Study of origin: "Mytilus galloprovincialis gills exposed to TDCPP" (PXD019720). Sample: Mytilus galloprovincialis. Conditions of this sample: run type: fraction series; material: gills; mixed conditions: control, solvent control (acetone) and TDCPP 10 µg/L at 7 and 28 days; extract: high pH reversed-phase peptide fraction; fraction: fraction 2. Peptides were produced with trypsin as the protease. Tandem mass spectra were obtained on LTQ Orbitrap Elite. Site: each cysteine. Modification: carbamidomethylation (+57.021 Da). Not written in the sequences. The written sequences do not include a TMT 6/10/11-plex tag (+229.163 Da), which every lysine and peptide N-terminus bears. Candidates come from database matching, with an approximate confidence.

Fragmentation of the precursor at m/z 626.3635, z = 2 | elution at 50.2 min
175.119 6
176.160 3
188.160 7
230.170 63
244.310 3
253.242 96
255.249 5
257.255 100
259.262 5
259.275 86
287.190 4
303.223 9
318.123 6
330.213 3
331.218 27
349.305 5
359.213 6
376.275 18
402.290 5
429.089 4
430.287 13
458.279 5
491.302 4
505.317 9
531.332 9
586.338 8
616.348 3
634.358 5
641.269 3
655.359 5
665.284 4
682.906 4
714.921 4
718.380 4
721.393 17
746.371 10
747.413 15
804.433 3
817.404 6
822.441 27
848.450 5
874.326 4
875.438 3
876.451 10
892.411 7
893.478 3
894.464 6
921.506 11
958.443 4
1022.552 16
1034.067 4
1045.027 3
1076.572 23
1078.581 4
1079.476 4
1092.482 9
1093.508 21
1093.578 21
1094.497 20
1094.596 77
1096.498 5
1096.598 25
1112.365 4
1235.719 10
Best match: TVTSEEK
Confidence in the match: 0.99
Molecular formula: C48[13C]8H96N10[15N]2O19; Monoisotopic mass: 1250.7124 Da; Backbone bonds with an ion: 6 of 6; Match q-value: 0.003; Observed mass: 1250.712 Da
Fragment matches: {"230.170": "tag ion", "331.218": "b1", "822.441": "y5", "376.275": "y1", "721.393": "y4", "747.413": "b5", "430.287": "b2", "921.506": "y6", "876.451": "b6", "531.332": "b3", "505.317": "y2", "303.223": "a1", "402.290": "a2", "634.358": "y3", "804.433": "y5-H2O", "616.348": "y3-H2O"}